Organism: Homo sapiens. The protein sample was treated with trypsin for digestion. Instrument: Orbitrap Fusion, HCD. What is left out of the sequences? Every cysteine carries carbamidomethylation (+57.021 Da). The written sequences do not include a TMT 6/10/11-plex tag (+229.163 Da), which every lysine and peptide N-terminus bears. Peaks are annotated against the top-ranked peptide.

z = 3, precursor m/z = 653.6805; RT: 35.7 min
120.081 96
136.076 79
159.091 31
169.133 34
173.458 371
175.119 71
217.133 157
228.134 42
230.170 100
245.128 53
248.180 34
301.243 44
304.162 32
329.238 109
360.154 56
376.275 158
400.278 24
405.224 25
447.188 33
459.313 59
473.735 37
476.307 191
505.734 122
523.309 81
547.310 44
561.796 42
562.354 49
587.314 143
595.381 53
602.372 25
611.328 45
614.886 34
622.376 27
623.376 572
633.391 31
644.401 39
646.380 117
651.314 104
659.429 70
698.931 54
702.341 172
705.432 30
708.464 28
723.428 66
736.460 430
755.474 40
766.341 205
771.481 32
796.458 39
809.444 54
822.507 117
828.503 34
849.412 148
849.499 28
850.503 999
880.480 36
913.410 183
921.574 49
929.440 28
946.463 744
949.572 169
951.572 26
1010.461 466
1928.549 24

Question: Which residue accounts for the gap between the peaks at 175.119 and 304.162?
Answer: Difference 129.043, in line with glutamate (E) (residue mass 129.043).

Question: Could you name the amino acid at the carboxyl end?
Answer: That is arginine (R).

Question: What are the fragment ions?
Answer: [(850.503, "b5"), (946.463, "y8-CH4SO"), (623.376, "b3"), (1010.461, "y8"), (736.460, "b4"), (766.341, "y6"), (476.307, "b2"), (913.410, "y7"), (702.341, "y6-CH4SO"), (949.572, "b6"), (217.133, "internal PF-CO"), (849.412, "y7-CH4SO"), (587.314, "y5-CH4SO"), (505.734, "y8(2+)"), (822.507, "a5"), (329.238, "b1"), (651.314, "y5"), (230.170, "intact tag"), (120.081, "immonium F"), (175.119, "y1"), (360.154, "internal PFD"), (245.128, "internal PF"), (595.381, "a3"), (921.574, "a6"), (301.243, "a1"), (228.134, "internal LN"), (473.735, "y8-CH4SO(2+)"), (447.188, "internal PFDS"), (304.162, "y2"), (708.464, "a4")]

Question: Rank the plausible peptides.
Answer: VFFLNVPFDSIM[+15.9949]ER
Estimated confidence: 99%
Runners-up: none